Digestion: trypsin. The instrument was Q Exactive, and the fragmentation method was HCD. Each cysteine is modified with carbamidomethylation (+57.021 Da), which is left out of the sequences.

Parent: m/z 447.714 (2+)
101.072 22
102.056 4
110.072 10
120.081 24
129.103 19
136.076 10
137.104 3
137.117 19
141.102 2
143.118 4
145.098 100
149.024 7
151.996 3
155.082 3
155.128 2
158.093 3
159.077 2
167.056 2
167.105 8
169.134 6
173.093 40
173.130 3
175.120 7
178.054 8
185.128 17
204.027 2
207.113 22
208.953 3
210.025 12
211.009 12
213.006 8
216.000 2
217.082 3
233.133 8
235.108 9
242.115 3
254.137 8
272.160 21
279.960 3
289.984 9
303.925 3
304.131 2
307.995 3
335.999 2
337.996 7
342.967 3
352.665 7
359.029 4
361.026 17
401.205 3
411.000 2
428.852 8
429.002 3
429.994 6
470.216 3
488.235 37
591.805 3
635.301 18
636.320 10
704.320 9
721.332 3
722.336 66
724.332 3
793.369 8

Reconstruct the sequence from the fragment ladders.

Precursor m/z 447.714, charge 2+, neutral mass 893.413 Da.

y ladder, starting at 19.018 for water plus a proton, read from the C-terminus:
y1 185.128: +166.110 = R(+10.01)
y2 272.160: +87.032 = S
y3 401.205: +129.045 = E
y4 488.235: +87.030 = S
y5 635.301: +147.066 = F
y6 722.336: +87.035 = S
y7 793.369: +71.033 = A
Delta (MH+ - last y): 101.05 = T

The matching sequence is TASFSESR[+10.0083], which has a calculated mass of 893.412 Da.

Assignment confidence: almost certain
Ions assigned:
Imm-E: 102.056
Imm-F: 120.081
a2+: 145.098
b2-H2O+: 155.082
internal-AS: 159.077
b2+: 173.093
y1+: 185.128
internal-SF-CO: 207.113
internal-SE: 217.082
internal-SF: 235.108
b3-H2O+: 242.115
y2+: 272.160
y6-H2O++: 352.665
y3+: 401.205
y4+: 488.235
y5+: 635.301
y6-H2O+: 704.320
y6+: 722.336
y7+: 793.369